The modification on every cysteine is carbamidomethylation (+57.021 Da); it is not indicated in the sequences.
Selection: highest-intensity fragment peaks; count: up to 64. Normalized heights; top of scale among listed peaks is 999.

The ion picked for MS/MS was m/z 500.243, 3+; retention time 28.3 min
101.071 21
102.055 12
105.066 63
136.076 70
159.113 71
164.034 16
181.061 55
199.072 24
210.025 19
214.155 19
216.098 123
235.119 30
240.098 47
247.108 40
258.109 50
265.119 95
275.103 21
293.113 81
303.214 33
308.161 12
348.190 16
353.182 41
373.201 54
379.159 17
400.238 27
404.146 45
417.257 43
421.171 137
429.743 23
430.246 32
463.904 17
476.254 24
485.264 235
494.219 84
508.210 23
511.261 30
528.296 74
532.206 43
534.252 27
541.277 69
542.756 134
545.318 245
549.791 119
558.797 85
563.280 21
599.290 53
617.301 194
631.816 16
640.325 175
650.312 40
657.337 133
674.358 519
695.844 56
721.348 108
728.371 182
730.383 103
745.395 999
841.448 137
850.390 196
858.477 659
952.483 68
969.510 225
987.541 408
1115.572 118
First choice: SVDLPHEASSQSGGK - 90%
PTMs: none | Calculated mass: 1497.7059 Da | Matched intensity: 10% | Bond coverage: 8 of 14 | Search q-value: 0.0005 | Taxon: Chlamydomonas reinhardtii | Order taken from the database: S1-D3, P5-H6, S12-K15
Fragment assignments:
y_4: 348.190
y_5 +Q: 476.254
y_6 +S: 563.280
y_7 +S: 650.312
y_8 +A: 721.348
y_9 +E: 850.390
y_11^2 +PH: 542.756
y_12^2 +L: 599.290
a_2: 159.113
immonium Q: 101.071
immonium E: 102.055

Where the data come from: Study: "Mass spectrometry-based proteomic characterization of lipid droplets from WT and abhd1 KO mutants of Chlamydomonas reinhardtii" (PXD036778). Material from Chlamydomonas reinhardtii was analysed. The sample: material: isolated lipid droplets; treatment: nitrogen starvation; genotype: abhd1-2 knockout. Proteins were digested with trypsin. Measured on Q Exactive HF.